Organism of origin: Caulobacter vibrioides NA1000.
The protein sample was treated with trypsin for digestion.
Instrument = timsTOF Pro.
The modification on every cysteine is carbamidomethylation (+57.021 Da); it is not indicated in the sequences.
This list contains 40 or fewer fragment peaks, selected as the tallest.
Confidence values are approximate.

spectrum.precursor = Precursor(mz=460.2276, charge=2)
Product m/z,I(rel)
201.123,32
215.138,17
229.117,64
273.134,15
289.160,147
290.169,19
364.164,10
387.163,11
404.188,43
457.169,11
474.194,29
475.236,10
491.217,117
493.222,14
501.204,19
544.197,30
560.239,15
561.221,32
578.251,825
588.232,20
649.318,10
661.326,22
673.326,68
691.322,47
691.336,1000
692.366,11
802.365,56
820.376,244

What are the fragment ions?
201.123 = a2, 229.117 = b2, 289.160 = y2, 387.163 = y3-NH3, 404.188 = y3, 474.194 = y4-NH3, 491.217 = y4, 560.239 = y5-H2O, 561.221 = y5-NH3, 578.251 = y5, 673.326 = y6-H2O, 691.336 = y6, 802.365 = y7-H2O, 820.376 = y7

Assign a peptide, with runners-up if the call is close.
VEISSDNR (confident, 99%)

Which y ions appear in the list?
y2, y3, y4, y5, y6 and y7.

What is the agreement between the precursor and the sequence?
Calculated m/z 460.2276 implies an error of 0.0 ppm.